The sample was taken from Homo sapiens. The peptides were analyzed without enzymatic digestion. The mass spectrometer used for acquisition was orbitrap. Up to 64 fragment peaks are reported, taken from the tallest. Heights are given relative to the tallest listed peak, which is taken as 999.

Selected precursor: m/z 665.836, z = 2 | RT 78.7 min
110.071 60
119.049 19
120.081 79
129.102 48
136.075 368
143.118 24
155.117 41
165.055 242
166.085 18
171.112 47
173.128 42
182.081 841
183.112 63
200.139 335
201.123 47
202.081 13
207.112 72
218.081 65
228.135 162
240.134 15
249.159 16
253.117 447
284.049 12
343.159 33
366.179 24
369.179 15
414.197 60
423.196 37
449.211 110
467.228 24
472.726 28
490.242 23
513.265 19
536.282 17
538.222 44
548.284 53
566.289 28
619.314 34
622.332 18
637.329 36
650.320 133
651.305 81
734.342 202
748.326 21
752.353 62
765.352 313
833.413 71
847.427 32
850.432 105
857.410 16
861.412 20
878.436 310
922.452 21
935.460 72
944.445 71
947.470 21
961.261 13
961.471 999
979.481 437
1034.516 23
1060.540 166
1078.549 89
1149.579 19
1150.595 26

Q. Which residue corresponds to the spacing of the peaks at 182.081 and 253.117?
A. The interval measures 71.036 and matches alanine (A), residue mass 71.037.

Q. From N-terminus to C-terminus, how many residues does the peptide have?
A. The peptide has 12 residues.

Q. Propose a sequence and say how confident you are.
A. NLDAVHDITVAY
Certainty: 0.99
Next best: none found

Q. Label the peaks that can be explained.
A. 182.08 is y1, 253.12 is y2, 228.14 is b2, 343.16 is b3, 414.20 is b4, 513.27 is b5, 650.32 is b6, 765.35 is b7, 878.44 is b8, 979.48 is b9, 490.24 is b9^2, 1078.55 is b10, 1149.58 is b11, 748.33 is b7-NH3, 861.41 is b8-NH3, 961.47 is b9-H2O, 1060.54 is b10-H2O, 566.29 is b11-H2O^2, 200.14 is a2, 622.33 is a6, 143.12 is int. AV-CO, 171.11 is int. AV, 173.13 is int. TV-CO, 183.11 is int. TV-H2O, 201.12 is int. TV, 366.18 is int. HDI, 423.20 is int. DAVH, 110.07 is immonium H, 136.08 is immonium Y

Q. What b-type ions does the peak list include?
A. b2, b3, b4, b5, b6, b7, b8, b9, b10 and b11.

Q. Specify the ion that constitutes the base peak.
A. Ion b9-H2O is the peak at m/z 961.471: the first 9 residues (NLDAVHDIT), charge 1+ after loss of water.